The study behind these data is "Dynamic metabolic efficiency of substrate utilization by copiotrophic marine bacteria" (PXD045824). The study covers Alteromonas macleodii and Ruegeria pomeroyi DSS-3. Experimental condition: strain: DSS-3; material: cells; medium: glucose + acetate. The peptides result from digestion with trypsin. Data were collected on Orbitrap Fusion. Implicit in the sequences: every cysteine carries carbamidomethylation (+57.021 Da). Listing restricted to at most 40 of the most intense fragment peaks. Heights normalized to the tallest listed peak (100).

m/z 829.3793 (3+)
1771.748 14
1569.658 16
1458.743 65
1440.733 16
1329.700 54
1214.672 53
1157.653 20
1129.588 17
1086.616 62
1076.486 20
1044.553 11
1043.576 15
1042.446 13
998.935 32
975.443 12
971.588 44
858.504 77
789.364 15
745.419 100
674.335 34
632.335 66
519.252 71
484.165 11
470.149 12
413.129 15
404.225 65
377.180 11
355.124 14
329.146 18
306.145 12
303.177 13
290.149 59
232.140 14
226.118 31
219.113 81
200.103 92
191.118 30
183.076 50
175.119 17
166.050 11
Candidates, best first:
1. FAALSPQTTGCFETWDGRAHAY, high, 90%
Elemental formula: C111H156N30O34S | Monoisotopic mass: 2485.1121 Da | Bond coverage: 10 of 21 | Protein match: Oxidoreductase, short-chain dehydrogenase/reductase family (SPO3051, Q5LP01) | Taxon: Ruegeria pomeroyi | Order taken from the database: F1-A2, P6-Q7, G10-E13, G17-Y22
Fragment ions: 191.118 -> a2, 219.113 -> b2, 290.149 -> b3, 674.335 -> y6, 789.364 -> y7, 975.443 -> y8, 998.935 -> y17^2, 1042.446 -> y18^2, 1076.486 -> y9, 1569.658 -> y13, 1771.748 -> y15
Likely co-fragmented peptide: AQEDGADLLLIDTAGR [z=2] - 175.119 -> y1, 200.103 -> b2, 232.140 -> y2, 303.177 -> y3, 329.146 -> b3, 404.225 -> y4, 519.252 -> y5, 632.335 -> y6, 745.419 -> y7, 858.504 -> y8, 971.588 -> y9, 1086.616 -> y10, 1157.653 -> y11, 1214.672 -> y12, 1329.700 -> y13, 1458.743 -> y14